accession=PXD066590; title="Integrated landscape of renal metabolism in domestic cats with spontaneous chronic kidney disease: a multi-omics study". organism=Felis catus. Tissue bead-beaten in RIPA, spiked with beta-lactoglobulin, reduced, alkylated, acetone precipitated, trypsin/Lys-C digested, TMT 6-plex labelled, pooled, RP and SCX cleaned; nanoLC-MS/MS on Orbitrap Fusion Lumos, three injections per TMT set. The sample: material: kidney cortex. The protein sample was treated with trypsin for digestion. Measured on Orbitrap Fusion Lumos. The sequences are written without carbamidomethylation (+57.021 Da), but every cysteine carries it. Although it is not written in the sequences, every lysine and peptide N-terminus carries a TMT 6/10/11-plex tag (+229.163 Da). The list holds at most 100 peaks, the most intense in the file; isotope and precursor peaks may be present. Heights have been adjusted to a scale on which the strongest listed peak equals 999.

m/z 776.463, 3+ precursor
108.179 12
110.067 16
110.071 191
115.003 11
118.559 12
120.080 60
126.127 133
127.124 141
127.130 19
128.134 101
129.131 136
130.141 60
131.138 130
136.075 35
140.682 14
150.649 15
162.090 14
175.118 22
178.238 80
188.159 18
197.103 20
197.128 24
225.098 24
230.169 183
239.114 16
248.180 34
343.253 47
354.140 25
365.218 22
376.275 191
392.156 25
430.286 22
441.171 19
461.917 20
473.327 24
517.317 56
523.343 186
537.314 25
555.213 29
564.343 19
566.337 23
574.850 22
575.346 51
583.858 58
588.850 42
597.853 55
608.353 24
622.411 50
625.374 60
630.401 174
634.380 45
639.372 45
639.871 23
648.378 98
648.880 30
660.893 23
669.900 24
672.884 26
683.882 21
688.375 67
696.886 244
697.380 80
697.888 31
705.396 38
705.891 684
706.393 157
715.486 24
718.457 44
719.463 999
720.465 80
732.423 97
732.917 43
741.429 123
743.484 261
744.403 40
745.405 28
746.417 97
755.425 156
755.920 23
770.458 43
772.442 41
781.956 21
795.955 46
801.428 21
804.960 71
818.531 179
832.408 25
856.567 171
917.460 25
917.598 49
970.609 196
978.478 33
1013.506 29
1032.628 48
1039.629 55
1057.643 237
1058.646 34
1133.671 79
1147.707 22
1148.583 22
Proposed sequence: LSSLLLNSHTDVVPVFK
Reliability: 99%
Other possibilities: none close
Modified residues: only the fixed ones
Formula: C102[13C]8H181N23[15N]2O29
Calculated mass: 2326.3666 Da
Bond coverage: 16 of 16
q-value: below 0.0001
Organism: Felis catus
Measured neutral mass: 2326.367 Da
Identified fragments: 719.463 -> y4, 705.891 -> b11++, 743.484 -> b5, 696.886 -> b11-H2O++, 1057.643 -> b8, 970.609 -> b7, 376.275 -> y1, 110.071 -> imm H, 523.343 -> y2, 230.169 -> intact tag, 818.531 -> y5, 630.401 -> b4, 856.567 -> b6, 706.393 -> b11++ isotope, 755.425 -> b12++, 127.124 -> reporter, 129.131 -> reporter, 126.127 -> reporter, 131.138 -> reporter, 128.134 -> reporter, 648.378 -> b10++, 746.417 -> b12-H2O++, 720.465 -> y4 isotope, 1133.671 -> y8, 804.960 -> b13++, 130.141 -> reporter, 120.080 -> imm F, 517.317 -> b3, 1039.629 -> b8-H2O, 597.853 -> b9++, 622.411 -> y3, 917.598 -> y6, 1032.628 -> y7, 343.253 -> b1, 795.955 -> b13-H2O++, 639.372 -> b10-H2O++, 770.458 -> p-H2O+++, 588.850 -> b9-H2O++, 1058.646 -> b8 isotope, 648.880 -> b10++ isotope, 354.140 -> int. HTD, 197.128 -> int. VP, 225.098 -> int. SH, 715.486 -> a5, 755.920 -> b12++ isotope, 639.871 -> b10-H2O++ isotope, 430.286 -> b2, 197.103 -> int. SH-CO, 127.130 -> reporter, 441.171 -> int. SHTD, 239.114 -> int. HT